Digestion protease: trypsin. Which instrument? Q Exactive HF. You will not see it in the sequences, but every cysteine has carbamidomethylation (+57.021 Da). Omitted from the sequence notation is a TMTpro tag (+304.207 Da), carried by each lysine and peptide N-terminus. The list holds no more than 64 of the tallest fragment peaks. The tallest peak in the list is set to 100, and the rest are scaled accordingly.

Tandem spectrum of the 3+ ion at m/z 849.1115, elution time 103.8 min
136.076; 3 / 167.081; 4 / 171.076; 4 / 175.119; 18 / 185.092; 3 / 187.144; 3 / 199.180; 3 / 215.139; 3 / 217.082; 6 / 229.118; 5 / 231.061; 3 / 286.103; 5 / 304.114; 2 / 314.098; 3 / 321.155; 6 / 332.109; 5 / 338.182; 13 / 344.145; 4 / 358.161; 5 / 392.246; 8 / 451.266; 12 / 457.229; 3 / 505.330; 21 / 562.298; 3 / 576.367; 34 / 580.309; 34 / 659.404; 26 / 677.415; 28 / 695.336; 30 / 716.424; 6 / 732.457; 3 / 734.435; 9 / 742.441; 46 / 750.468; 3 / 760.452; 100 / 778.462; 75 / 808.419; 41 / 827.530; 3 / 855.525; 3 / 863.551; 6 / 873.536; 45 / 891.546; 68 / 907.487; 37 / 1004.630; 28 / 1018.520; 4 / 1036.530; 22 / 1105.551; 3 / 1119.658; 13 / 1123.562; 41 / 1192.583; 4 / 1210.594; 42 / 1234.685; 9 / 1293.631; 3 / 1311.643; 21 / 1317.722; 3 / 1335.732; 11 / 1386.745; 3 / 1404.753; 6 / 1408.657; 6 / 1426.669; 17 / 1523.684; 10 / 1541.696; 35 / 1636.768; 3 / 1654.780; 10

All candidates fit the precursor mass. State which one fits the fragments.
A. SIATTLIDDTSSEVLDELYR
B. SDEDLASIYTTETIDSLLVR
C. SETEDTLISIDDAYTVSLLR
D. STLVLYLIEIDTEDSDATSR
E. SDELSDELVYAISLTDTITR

Option A, SIATTLIDDTSSEVLDELYR. b and y ions that find a matching peak: 24 for A, 2 for B, 2 for C, 2 for D and 2 for E.

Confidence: high, 99%
Annotation: 136.076 [imm Y] | 175.119 [y1] | 187.144 [int TL-CO] | 215.139 [int TL] | 217.082 [int DT] | 229.118 [int ID] | 231.061 [int DD] | 286.103 [int DTS-H2O] | 304.114 [int DTS] | 314.098 [int DDT-H2O] | 321.155 [y2-NH3] | 332.109 [int DDT] | 338.182 [y2] | 344.145 [int IDD] | 358.161 [int LDE] | 392.246 [b1] | 451.266 [y3] | 457.229 [int LIDD] | 505.330 [b2] | 562.298 [y4-H2O] | 576.367 [b3] | 580.309 [y4] | 659.404 [b4-H2O] | 677.415 [b4] | 695.336 [y5] | 750.468 [a5] | 760.452 [b5-H2O] | 778.462 [b5] | 808.419 [y6] | 863.551 [a6] | 873.536 [b6-H2O] | 891.546 [b6] | 907.487 [y7] | 1004.630 [b7] | 1018.520 [y8-H2O] | 1036.530 [y8] | 1105.551 [y9-H2O] | 1119.658 [b8] | 1123.562 [y9] | 1192.583 [y10-H2O] | 1210.594 [y10] | 1234.685 [b9] | 1293.631 [y11-H2O] | 1311.643 [y11] | 1317.722 [b10-H2O] | 1335.732 [b10] | 1404.753 [b11-H2O] | 1408.657 [y12-H2O] | 1426.669 [y12] | 1523.684 [y13-H2O] | 1541.696 [y13] | 1636.768 [y14-H2O] | 1654.780 [y14]